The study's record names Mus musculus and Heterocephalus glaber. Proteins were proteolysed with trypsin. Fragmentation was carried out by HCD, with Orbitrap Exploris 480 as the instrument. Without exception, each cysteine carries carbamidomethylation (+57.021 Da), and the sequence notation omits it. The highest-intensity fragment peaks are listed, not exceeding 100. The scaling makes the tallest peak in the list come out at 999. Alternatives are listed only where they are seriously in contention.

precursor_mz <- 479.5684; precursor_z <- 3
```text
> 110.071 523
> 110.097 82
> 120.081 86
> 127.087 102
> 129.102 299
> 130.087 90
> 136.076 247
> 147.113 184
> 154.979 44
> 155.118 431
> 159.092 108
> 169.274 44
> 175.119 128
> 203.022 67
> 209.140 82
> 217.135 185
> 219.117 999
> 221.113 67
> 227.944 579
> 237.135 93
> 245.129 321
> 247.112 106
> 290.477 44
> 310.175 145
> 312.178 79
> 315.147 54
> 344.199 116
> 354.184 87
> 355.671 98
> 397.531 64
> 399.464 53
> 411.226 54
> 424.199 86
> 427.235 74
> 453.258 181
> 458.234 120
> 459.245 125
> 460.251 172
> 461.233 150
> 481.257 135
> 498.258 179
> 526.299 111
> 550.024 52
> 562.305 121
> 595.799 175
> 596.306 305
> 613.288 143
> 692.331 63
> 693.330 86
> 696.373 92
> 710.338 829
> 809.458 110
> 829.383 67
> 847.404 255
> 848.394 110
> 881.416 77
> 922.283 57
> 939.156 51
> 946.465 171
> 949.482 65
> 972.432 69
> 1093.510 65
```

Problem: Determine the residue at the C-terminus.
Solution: Lysine (K).

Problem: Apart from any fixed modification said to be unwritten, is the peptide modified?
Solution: Yes, it carries oxidation on M1.

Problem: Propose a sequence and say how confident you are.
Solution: M[+15.9949]VPFVHPDSTYK, confident

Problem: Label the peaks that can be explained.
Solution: [(147.113, "y(1)"), (310.175, "y(2)"), (411.226, "y(3)"), (498.258, "y(4)"), (613.288, "y(5)"), (710.338, "y(6)"), (355.671, "y(6)^2"), (847.404, "y(7)"), (424.199, "y(7)^2"), (946.465, "y(8)"), (595.799, "y(10)^2"), (397.531, "y(10)^3"), (247.112, "b(2)"), (129.102, "y(1)-H2O"), (130.087, "y(1)-NH3"), (692.331, "y(6)-H2O"), (829.383, "y(7)-H2O"), (427.235, "b(4)-CH4SO"), (219.117, "a(2)"), (458.234, "precursor-CH4SO^3"), (209.140, "VH-CO internal"), (217.135, "PF-CO internal"), (237.135, "VH internal"), (245.129, "PF internal"), (344.199, "VPF internal"), (481.257, "PFVH internal"), (110.071, "imm H"), (120.081, "imm F"), (136.076, "imm Y")]